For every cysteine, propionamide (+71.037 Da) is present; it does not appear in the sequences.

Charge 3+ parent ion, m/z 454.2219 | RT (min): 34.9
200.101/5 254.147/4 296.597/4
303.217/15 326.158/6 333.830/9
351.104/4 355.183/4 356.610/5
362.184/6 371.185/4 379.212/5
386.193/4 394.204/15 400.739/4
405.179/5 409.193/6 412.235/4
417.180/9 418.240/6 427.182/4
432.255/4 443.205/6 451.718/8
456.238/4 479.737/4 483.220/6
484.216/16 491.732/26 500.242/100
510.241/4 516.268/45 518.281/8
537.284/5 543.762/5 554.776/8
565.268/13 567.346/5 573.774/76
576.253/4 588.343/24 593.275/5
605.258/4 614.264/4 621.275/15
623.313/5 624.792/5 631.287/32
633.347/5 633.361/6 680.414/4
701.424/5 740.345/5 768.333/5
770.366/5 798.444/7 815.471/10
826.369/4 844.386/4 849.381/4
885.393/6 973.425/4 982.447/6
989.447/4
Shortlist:
1) DVFPDRDHFGR 0.99
Chemical formula: C60H85N19O18
Monoisotopic mass: 1359.6320 Da
Mass error: +8.7 ppm
Precursor neutral mass: 1359.644 Da
Cleavage: one end was not made by the enzyme
Fragment assignments: y3 (379.21); y4 (516.27); y5 (631.29); y6(2+) (394.20); y7(2+) (451.72); y8(2+) (500.24); y8(3+) (333.83); y9(2+) (573.77); y10(2+) (623.31); b8 (982.45); b8(2+) (491.73); y3-NH3 (362.18); y5-NH3 (614.26); y6-NH3 (770.37); y7-NH3 (885.39); y7-NH3(2+) (443.21); y9-NH3(2+) (565.27); b8-NH3(2+) (483.22); int(RDH) (409.19); int(PDRD) (484.22); int(PDRDH) (621.28)

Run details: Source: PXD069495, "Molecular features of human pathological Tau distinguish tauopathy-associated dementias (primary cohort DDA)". The sample originates from Homo sapiens. The sample: material: cerebral cortex; clinical group: Alzheimer disease; extract: sarkosyl-insoluble fraction. Protease for the digest: trypsin. Which instrument? timsTOF Pro.